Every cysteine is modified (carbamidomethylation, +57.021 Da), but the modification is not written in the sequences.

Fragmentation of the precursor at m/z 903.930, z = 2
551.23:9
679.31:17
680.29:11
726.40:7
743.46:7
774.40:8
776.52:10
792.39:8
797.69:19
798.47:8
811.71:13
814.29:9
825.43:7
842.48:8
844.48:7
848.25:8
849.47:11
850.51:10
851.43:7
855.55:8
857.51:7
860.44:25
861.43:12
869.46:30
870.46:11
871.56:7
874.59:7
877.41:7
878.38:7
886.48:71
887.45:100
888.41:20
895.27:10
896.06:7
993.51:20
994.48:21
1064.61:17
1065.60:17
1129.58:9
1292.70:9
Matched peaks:
m/z 551.23: y4
m/z 679.31: y6 +GA
m/z 792.39: y7 +L
m/z 849.47: y8 +G
m/z 993.51: y10 +GS
m/z 1064.61: y11 +A
m/z 811.71: y16^2
m/z 743.46: b7
m/z 814.29: b8 +A
m/z 774.40: y7-H2O
m/z 726.40: b7-NH3
m/z 895.27: precursor-H2O^2
Likeliest peptide: NAAQMNLAGSGLGAFNDR (0.90)
Modifications: none
Elemental formula: C74H119N25O26S
Theoretical neutral mass: 1805.8479 Da
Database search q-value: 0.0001
Order not shown by the fragments: N1-A2, A3-L7, G9-S10, G13-A14, F15-R18

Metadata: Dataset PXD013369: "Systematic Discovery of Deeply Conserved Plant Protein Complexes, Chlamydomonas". The analysed material came from Chlamydomonas reinhardtii. Sample conditions: run type: fraction series; material: whole cells; fraction: 50. The peptides come from proteins digested with trypsin. Fragmented using CID. MS2 resolution: low (0.5 m/z tolerance).